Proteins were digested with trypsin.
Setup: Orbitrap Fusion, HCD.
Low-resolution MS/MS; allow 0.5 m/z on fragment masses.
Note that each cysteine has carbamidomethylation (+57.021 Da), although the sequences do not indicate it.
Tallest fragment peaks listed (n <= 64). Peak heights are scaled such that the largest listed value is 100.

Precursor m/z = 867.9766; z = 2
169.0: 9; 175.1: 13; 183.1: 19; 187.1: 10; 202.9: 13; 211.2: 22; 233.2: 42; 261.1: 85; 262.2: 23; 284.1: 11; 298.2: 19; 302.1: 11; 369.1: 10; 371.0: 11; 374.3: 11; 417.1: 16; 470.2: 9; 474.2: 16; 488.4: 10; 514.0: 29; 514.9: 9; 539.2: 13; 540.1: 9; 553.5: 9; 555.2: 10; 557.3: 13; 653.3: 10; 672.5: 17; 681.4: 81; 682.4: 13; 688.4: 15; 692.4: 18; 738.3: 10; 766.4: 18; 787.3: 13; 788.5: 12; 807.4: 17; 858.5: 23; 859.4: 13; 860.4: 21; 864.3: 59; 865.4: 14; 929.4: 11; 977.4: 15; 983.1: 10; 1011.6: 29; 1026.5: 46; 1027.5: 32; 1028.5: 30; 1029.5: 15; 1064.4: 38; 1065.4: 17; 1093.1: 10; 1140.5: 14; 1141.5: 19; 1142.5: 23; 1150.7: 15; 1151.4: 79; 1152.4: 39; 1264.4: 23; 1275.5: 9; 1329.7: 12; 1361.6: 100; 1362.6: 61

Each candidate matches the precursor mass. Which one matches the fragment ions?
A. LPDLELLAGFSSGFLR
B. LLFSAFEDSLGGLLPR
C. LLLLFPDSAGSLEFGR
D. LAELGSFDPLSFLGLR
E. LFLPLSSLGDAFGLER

E; LFLPLSSLGDAFGLER. b and y ions matched in the spectrum: 4 for A, 5 for B, 2 for C, 2 for D and 15 for E.

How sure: 0.99
Assignments: y1 175.1, a2 233.2, b2 261.1, b3 374.3, y3 417.1, y4 474.2, b6-18 653.3, y13^2+ 681.4, y6 692.4, y7 807.4, y8 864.3, y8 isotope 865.4, y9 977.4, y10 1064.4, y10 isotope 1065.4, y11 1151.4, y11 isotope 1152.4, y12 1264.4, y13 1361.6, y13 isotope 1362.6